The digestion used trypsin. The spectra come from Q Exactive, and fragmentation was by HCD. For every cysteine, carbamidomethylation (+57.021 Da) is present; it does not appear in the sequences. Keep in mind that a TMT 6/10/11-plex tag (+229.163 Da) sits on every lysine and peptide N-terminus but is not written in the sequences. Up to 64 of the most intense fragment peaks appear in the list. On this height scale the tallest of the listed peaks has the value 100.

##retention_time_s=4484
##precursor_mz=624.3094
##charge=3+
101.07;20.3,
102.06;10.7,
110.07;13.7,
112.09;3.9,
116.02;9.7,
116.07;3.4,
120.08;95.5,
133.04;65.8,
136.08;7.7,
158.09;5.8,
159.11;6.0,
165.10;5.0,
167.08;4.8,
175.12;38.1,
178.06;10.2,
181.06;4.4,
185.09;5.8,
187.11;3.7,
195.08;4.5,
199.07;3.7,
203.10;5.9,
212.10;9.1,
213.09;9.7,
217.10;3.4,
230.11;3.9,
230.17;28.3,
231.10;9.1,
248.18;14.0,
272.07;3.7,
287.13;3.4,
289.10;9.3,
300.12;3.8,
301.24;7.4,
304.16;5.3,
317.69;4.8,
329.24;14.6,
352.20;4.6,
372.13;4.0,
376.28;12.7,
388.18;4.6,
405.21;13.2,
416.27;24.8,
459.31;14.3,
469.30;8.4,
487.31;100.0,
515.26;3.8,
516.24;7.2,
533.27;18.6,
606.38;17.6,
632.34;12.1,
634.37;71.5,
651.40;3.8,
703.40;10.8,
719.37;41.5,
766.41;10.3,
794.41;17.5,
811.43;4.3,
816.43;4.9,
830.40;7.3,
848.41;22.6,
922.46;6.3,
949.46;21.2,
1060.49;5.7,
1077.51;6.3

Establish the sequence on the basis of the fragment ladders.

At charge 3+, a precursor m/z of 624.3094 gives a neutral mass of 1869.906 Da.

In the y series, reading runs from the C-terminus and begins at water plus a proton (19.018):
y1 175.12: +156.10 = R
y2 304.16: +129.04 = E
y3 405.21: +101.05 = T
y4 533.27: +128.06 = Q
y5 632.34: +99.07 = V
y6 719.37: +87.03 = S
y7 848.41: +129.04 = E
y8 949.46: +101.05 = T
y9 1077.51: +128.05 = Q
Taking the last y ion from MH+ leaves 793.40 = a gap, not read here

The b-ion series, read from the N-terminus, with a start of 1.007 (one proton):
b1 329.24: +328.23 = V with the terminal +229.16
b2 416.27: +87.03 = S
b3 487.31: +71.04 = A
b4 634.37: +147.06 = F
b5 794.41: +160.04 = C(+57.02)
b6 922.46: +128.05 = Q

Answer: the peptide is VSAFCQTESVQTER, with calculated mass 1869.909 Da.

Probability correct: 0.99
Marked peaks: 175.12 -> y1+ | 304.16 -> y2+ | 405.21 -> y3+ | 533.27 -> y4+ | 632.34 -> y5+ | 719.37 -> y6+ | 848.41 -> y7+ | 949.46 -> y8+ | 1077.51 -> y9+ | 329.24 -> b1+ | 416.27 -> b2+ | 487.31 -> b3+ | 634.37 -> b4+ | 794.41 -> b5+ | 922.46 -> b6+ | 158.09 -> y1-NH3+ | 287.13 -> y2-NH3+ | 388.18 -> y3-NH3+ | 515.26 -> y4-H2O+ | 516.24 -> y4-NH3+ | 830.40 -> y7-H2O+ | 1060.49 -> y9-NH3+ | 469.30 -> b3-H2O+ | 301.24 -> a1+ | 459.31 -> a3+ | 606.38 -> a4+ | 766.41 -> a5+ | 159.11 -> internal-SV-CO | 187.11 -> internal-SV | 203.10 -> internal-TE-CO | 212.10 -> internal-QT-H2O | 213.09 -> internal-TE-H2O | 230.11 -> internal-QT | 231.10 -> internal-TE | 289.10 -> internal-CQ | 101.07 -> imm(Q) | 102.06 -> imm(E) | 112.09 -> imm(R-NH3) | 120.08 -> imm(F) | 133.04 -> imm(C(cam)) | 230.17 -> cleaved tag